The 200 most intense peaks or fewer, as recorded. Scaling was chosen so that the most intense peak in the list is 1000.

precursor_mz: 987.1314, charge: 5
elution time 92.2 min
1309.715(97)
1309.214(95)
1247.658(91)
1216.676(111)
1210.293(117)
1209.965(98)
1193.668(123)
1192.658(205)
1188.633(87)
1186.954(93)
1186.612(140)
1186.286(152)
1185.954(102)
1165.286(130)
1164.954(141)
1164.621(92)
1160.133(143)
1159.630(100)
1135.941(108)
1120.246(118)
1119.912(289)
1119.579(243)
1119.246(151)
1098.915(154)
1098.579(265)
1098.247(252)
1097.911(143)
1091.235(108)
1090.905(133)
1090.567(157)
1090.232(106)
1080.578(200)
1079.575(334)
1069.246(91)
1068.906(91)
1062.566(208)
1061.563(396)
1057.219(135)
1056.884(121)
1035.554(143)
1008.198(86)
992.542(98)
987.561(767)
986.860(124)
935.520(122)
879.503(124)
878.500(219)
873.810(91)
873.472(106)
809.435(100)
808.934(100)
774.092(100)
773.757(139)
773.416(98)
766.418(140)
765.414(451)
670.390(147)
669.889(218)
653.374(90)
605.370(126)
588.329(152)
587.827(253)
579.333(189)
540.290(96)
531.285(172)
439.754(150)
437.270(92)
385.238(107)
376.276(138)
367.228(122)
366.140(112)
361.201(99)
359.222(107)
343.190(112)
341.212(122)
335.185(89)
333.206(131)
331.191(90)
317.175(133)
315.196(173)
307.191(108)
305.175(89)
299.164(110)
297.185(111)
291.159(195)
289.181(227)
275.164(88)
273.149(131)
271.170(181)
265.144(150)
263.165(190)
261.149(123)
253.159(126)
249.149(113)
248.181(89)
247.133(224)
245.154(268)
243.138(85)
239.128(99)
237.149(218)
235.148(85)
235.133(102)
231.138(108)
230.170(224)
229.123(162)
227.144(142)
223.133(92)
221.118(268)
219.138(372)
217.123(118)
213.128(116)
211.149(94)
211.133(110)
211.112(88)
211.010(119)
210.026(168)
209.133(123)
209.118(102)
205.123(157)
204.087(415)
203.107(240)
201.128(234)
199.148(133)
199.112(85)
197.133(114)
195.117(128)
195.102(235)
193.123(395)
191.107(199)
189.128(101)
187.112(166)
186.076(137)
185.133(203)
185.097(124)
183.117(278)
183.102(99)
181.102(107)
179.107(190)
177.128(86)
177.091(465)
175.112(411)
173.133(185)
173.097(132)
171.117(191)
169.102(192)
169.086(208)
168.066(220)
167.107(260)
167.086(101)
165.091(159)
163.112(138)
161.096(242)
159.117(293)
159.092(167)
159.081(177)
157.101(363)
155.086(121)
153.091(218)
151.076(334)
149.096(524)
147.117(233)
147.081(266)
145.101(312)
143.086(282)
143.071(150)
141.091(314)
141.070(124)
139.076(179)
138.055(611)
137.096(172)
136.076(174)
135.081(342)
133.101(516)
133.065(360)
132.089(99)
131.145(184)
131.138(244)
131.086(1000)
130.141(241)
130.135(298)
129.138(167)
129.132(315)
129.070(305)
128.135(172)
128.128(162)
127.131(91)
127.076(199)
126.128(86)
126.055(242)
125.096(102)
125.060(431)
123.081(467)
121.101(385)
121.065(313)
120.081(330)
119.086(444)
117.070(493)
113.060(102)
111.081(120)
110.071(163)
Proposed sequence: (tmt)-YSVWIGGSILASLSTFQQM(ox)WISK(tmt)QEYDESGPSIVHRK(tmt)
Confidence in the match: probable, 90%
Other possibilities: none close
PTMs: a TMT 6/10/11-plex tag on the N-terminus, oxidation on M19, a TMT 6/10/11-plex tag on K23 and a TMT 6/10/11-plex tag on K37; Theoretical neutral mass: 4930.5936 Da; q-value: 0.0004; Order not fixed by the main ion series: Y1-V3, L10-A11, S12-L13, T15-M19, W20-I21, S22-E25, Y26-D27, S29-R36
Peak assignments: 110.07 imm. H | 120.08 imm. F | 126.13 reporter | 127.13 reporter | 128.13 reporter | 128.14 reporter | 129.13 reporter | 129.14 reporter | 130.14 reporter | 130.14 reporter | 131.14 reporter | 131.15 reporter | 136.08 imm. Y | 159.09 imm. W | 230.17 cleaved tag | 376.28 y1 | 579.33 b3 | 605.37 y9++ | 669.89 y10++ | 670.39 y10++ isotope | 765.41 b4 | 766.42 b4 isotope | 773.42 y16+++ | 773.76 y16+++ isotope | 774.09 y16+++ 2nd isotope | 808.93 y12++ | 809.44 y12++ isotope | 878.50 b5 | 879.50 b5 isotope | 935.52 b6 | 992.54 b7 | 1061.56 b8-H2O | 1062.57 b8-H2O isotope | 1079.58 b8 | 1080.58 b8 isotope | 1090.23 y23+++ | 1090.57 y23+++ isotope | 1090.91 y23+++ 2nd isotope | 1091.24 y23+++ 3rd isotope | 1119.25 y24+++ | 1119.58 y24+++ isotope | 1119.91 y24+++ 2nd isotope | 1120.25 y24+++ 3rd isotope | 1159.63 y16++ | 1160.13 y16++ isotope | 1185.95 y26+++ | 1186.29 y26+++ isotope | 1186.61 y26+++ 2nd isotope | 1186.95 y26+++ 3rd isotope | 1192.66 b9 | 1193.67 b9 isotope | 1309.21 y18++ | 1309.72 y18++ isotope

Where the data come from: Sample source (organism): Mus musculus. This study builds a tissue-resolved N-glycoproteome and proteome atlas of adult male and female C57BL/6N mice across 19 tissues to find sex-linked glycosylation differences. For each tissue, digests from five male and five female mice plus a pooled reference were TMT11plex-labelled, then analysed as HILIC-enriched glycopeptide and unenriched peptide fractions. Sample details: strain: C57BL/6N; material: small intestine; extract: glycopeptide enriched (ZIC-HILIC); sex: 5 male and 5 female mice plus pooled reference in one TMT set. The protease used was trypsin. Fragment spectra were generated by HCD and measured on Orbitrap Exploris 240.